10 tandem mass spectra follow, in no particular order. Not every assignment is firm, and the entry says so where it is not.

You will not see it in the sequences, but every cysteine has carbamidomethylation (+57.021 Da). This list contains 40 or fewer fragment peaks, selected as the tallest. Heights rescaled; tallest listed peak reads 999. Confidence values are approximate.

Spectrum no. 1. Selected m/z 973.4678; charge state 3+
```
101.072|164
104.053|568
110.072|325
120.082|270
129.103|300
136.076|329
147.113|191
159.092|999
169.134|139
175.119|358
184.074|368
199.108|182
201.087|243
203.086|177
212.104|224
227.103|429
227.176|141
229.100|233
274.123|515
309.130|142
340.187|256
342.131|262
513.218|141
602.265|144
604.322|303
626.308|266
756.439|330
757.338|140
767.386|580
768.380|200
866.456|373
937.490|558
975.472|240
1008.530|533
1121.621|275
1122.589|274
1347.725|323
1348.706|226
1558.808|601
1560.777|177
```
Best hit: AAMAEQMGFGNHLPNPELAAVYATWAR with an M+2 precursor
Reliability: likely, 65%
Alternatives: AAMAEQMGFGN(+0.98)HLPNPELAAVYATWAR with an M+1 precursor (unlikely, 20%)
The 1 Da shift has two readings: isotope or deamidation.
Taxon: Neurospora crassa
Peak assignments (top candidate):
101.072 immonium Q
104.053 immonium M
110.072 immonium H
120.082 immonium F
136.076 immonium Y
159.092 immonium W
175.119 y1
199.108 PE-CO internal
201.087 AE internal
203.086 AM internal
212.104 PN internal
227.103 PE internal
274.123 b3
309.130 GNH internal
340.187 PEL internal
602.265 b6
604.322 y5
767.386 y6
866.456 y7
937.490 y8
1008.530 y9
1121.621 y10
1558.808 y14

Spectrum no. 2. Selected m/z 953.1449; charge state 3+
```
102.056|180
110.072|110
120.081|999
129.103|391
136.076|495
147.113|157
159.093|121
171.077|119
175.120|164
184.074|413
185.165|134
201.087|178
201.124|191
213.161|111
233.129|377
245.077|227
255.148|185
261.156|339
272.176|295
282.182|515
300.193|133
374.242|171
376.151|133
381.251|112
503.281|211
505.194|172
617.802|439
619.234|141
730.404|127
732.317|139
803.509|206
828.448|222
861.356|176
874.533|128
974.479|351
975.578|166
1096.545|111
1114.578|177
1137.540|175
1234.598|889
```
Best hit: DEYPFGASSDAALAEAEGVTAPAIVLYK with an M+2 precursor
Reliability: possible, 60%
Peak assignments:
102.056 immonium E
120.081 immonium F
129.103 y1-H2O
136.076 immonium Y
147.113 y1
245.077 b2
282.182 PAI internal
381.251 PAIV internal
505.194 b4
803.509 y7
874.533 y8
975.578 y9

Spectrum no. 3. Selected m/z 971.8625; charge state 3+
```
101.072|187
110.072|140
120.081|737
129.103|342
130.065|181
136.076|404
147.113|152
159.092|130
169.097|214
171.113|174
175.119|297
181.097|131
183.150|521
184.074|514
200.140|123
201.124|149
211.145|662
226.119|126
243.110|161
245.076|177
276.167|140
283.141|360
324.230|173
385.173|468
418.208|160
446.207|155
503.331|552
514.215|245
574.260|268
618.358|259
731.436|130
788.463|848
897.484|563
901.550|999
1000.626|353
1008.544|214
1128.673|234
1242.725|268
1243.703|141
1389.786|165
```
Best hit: LPLPANYQPTADELFNQVLGLDKVTR with an M+1 precursor
Reliability: confident, 98%
Modified residues: none | Cleavages seen: 14 of 25 | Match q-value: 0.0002 | Taxon: Neurospora crassa
Peak assignments:
101.072 immonium Q
120.081 immonium F
136.076 immonium Y
169.097 PA internal
171.113 LG internal
175.119 y1
183.150 a2
201.124 VT internal
211.145 b2
226.119 QP internal
243.110 NQ internal
245.076 DE internal
276.167 y2
283.141 PAN internal
324.230 b3
385.173 PTAD internal
446.207 PANY internal
503.331 y4
514.215 PTADE internal
574.260 PANYQ internal
618.358 y5
731.436 y6
788.463 y7
897.484 b8
901.550 y8
1000.626 y9
1008.544 y18 2+
1128.673 y10
1242.725 y11
1389.786 y12

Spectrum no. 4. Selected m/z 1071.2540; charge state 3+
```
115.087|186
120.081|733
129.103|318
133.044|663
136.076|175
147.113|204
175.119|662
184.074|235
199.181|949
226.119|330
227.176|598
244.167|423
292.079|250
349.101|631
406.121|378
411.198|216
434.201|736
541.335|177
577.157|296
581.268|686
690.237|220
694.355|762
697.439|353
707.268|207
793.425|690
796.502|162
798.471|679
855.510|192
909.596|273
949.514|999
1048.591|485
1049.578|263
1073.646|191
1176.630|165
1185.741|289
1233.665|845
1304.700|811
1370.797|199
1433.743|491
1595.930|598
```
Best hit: LLFGSGNNQETLVELPQGQLYLVRPLSPK with an M+1 precursor
Reliability: possible, 60%
Alternatives: LLFGSGN(+0.98)NQETLVELPQGQLYLVRPLSPK (unlikely, 15%); LLFGSGNN(+0.98)QETLVELPQGQLYLVRPLSPK (unlikely, 10%)
The 1 Da shift has two readings: isotope or deamidation.
Taxon: Neurospora crassa
Peak assignments (top candidate):
120.081 immonium F
129.103 y1-H2O
136.076 immonium Y
147.113 y1
199.181 a2
227.176 b2
244.167 y2
411.198 PQGQ internal
541.335 y5
697.439 y6
796.502 y7
798.471 y14 2+
909.596 y8
1185.741 y10
1595.930 y14

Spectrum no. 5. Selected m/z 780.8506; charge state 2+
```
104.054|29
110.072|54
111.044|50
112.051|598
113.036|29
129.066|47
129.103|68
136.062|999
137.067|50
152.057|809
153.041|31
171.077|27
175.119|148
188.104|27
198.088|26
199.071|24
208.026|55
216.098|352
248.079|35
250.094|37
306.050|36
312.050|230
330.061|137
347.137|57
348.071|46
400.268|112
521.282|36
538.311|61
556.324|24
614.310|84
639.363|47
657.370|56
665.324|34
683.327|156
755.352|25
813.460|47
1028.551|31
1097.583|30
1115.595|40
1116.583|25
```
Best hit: TNMSTNGVTSS(+79.97)PKR with an M+1 precursor
Reliability: likely, 80%
Alternatives: TNMSTNGVTS(+79.97)SPKR with an M+1 precursor (unlikely, 15%)
These differ only in where the modification sits.
Taxon: Neurospora crassa
Peak assignments (top candidate):
104.054 immonium M
175.119 y1
188.104 a2
198.088 b2-H2O
199.071 b2-NH3
216.098 b2
347.137 b3
400.268 y3
556.324 y5-H3PO4
657.370 y6-H3PO4
755.352 y6
813.460 y8-H3PO4
1028.551 y10-H3PO4
1115.595 y11-H3PO4

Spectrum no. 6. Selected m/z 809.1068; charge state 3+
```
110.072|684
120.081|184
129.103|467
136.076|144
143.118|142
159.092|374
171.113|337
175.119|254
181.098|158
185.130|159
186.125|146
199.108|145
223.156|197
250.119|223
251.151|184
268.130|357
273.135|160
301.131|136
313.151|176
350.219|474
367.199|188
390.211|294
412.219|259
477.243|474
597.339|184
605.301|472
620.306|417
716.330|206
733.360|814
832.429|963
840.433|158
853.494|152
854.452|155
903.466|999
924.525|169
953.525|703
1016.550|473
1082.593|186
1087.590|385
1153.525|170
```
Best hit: IGWGKPSQVPTSVALAVQQSGASR with an M+1 precursor
Reliability: confident, 99%
Modified residues: none | Cleavages seen: 12 of 23 | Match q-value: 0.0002 | Taxon: Neurospora crassa
Peak assignments:
143.118 a2
159.092 immonium W
171.113 b2
175.119 y1
181.098 PT-H2O internal
185.130 AL internal
186.125 GK internal
199.108 PT internal
301.131 GWG internal
313.151 PSQ internal
390.211 y4
412.219 PSQV internal
477.243 y5
605.301 y6
716.330 y7-NH3
733.360 y7
832.429 y8
854.452 b8
903.466 y9
953.525 b9
1016.550 y10
1087.590 y11

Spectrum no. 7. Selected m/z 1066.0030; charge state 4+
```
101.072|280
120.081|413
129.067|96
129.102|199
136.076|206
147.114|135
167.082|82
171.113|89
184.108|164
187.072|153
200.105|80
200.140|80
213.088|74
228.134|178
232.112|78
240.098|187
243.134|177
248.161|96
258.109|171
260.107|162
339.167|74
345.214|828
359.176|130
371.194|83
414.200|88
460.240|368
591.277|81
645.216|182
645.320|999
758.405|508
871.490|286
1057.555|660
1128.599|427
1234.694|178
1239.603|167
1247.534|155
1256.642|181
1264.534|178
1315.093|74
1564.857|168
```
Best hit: QMVDEAKEEGFPTTSDEKEAYFLEQVQAGEILGQDPTK with an M+3 precursor
Reliability: likely, 70%
Alternatives: QMVDEAKEEGFPTTSDEKEAYFLEQ(+0.98)VQAGEILGQDPTK with an M+2 precursor (unlikely, 15%)
The 1 Da shift has two readings: isotope or deamidation.
Taxon: Neurospora crassa
Peak assignments (top candidate):
101.072 a1
120.081 immonium F
129.067 AG internal
129.102 y1-H2O
136.076 immonium Y
147.114 y1
171.113 LG internal
187.072 EG internal
200.105 QA internal
200.140 AK internal
213.088 DP internal
228.134 QV internal
232.112 a2
240.098 EQ-H2O internal
243.134 LE internal
248.161 y2
258.109 EQ internal
260.107 b2
345.214 y3
359.176 b3
371.194 y7-NH3 2+
414.200 LGQD internal
460.240 y4
645.320 y6
758.405 y7
871.490 y8
1057.555 y10
1128.599 y11
1247.534 b11-NH3
1256.642 y12
1315.093 b23-NH3 2+

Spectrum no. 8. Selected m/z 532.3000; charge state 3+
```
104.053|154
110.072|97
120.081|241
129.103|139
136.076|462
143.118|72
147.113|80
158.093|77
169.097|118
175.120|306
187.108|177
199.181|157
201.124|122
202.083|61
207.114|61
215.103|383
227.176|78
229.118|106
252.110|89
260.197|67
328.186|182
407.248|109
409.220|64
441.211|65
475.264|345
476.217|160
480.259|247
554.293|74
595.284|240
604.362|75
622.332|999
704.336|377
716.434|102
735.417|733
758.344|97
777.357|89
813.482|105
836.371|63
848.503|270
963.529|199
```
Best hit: HNPLEADLVSTGVLK with an M+2 precursor
Reliability: possible, 60%
Peak assignments:
110.072 immonium H
129.103 y1-H2O
147.113 y1
252.110 b2
260.197 y2
604.362 y6
777.357 b7

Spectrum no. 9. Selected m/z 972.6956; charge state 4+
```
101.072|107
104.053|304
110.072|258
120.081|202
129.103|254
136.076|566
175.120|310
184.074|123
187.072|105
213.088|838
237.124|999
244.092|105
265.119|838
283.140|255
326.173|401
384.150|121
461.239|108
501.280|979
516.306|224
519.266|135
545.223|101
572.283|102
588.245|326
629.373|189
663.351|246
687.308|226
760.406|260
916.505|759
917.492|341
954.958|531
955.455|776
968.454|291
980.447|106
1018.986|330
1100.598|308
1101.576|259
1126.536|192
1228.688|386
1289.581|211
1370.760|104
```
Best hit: DAGCALVGGETAEMPDLYTGDDYDAAGAAIGVMKPTQR with an M+1 precursor
Reliability: probable, 90%
Modified residues: only the fixed ones | Cleavages seen: 13 of 37 | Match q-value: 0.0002 | Taxon: Neurospora crassa
Peak assignments:
101.072 immonium Q
104.053 immonium M
136.076 immonium Y
175.120 y1
187.072 b2
244.092 b3
326.173 PDL internal
501.280 y4
588.245 b6
629.373 y5
687.308 b7
760.406 y6
916.505 y8
968.454 y19 2+
1018.986 y20 2+
1228.688 y12
1370.760 y14

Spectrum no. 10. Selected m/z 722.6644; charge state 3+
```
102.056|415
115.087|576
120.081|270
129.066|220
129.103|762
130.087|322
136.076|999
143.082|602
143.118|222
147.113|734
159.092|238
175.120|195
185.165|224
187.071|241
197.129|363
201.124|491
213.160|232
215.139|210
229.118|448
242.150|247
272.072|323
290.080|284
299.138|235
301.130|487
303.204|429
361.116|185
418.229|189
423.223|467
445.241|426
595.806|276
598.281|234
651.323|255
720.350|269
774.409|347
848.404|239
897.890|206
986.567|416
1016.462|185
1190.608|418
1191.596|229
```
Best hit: AAVECEADEPEKDGFVDGVK with an M+1 precursor
Reliability: probable, 90%
Modified residues: only the fixed ones | Cleavages seen: 7 of 19 | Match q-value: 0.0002 | Taxon: Neurospora crassa
Peak assignments:
102.056 immonium E
115.087 a2
120.081 immonium F
129.103 y1-H2O
130.087 y1-NH3
143.082 b2
147.113 y1
242.150 b3
303.204 y3
361.116 CEA internal
418.229 y4
595.806 y11 2+
651.323 y12-H2O 2+
897.890 y16 2+
1190.608 y11

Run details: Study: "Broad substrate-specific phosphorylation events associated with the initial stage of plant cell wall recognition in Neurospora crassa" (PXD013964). The sample material stems from Neurospora crassa. Cleavage enzyme: trypsin. The data come from Q Exactive.